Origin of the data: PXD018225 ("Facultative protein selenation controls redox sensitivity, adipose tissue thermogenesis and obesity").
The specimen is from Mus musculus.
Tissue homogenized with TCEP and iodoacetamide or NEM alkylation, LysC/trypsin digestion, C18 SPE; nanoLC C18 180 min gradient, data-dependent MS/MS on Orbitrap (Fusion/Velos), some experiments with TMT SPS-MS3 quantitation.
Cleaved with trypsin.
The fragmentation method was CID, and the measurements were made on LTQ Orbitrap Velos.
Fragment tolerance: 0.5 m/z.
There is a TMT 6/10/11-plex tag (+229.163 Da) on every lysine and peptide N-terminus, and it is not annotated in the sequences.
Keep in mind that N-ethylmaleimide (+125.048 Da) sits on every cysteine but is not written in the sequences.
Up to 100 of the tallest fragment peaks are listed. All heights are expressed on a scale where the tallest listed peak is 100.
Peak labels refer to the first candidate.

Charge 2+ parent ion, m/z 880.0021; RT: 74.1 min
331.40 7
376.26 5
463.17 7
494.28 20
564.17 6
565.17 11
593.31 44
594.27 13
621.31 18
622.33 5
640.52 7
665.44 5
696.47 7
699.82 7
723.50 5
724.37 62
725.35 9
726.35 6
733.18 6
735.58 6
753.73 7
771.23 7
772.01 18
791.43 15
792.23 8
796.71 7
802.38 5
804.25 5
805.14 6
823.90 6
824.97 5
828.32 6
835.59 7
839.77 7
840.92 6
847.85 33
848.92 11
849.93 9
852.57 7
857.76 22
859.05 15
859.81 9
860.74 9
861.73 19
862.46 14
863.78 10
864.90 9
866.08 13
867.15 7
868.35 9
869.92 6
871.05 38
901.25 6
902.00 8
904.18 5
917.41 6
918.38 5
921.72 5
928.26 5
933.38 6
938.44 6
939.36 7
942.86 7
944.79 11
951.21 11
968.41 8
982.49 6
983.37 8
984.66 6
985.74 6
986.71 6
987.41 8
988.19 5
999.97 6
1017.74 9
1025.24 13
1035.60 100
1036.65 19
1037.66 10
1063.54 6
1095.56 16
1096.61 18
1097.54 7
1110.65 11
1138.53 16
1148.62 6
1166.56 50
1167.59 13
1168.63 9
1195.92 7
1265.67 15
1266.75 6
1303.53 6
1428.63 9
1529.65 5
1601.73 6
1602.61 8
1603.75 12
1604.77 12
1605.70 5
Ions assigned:
  376.26 y1
  463.17 y2
  494.28 b2
  564.17 y3
  565.17 a3
  593.31 b3
  594.27 b3 iso1
  621.31 y4
  622.33 y4 iso1
  724.37 b4
  725.35 b4 iso1
  791.43 y6
  792.23 y6 iso1
  871.05 parent-H2O++
  938.44 y7
  968.41 b6
  1035.60 y8
  1036.65 y8 iso1
  1138.53 b8
  1148.62 y9-H2O
  1166.56 y9
  1167.59 y9 iso1
  1265.67 y10
  1266.75 y10 iso1
  1428.63 y11
Possible sequences:
#1 TYVMPFGLGTSK [99%]
PTMs: only the fixed ones; Calculated monoisotopic mass: 1757.9792 Da; Explained intensity: 44%; Backbone bonds with an ion: 10 of 11; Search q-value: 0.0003; Organism: Mus musculus; Neutral mass: 1757.990 Da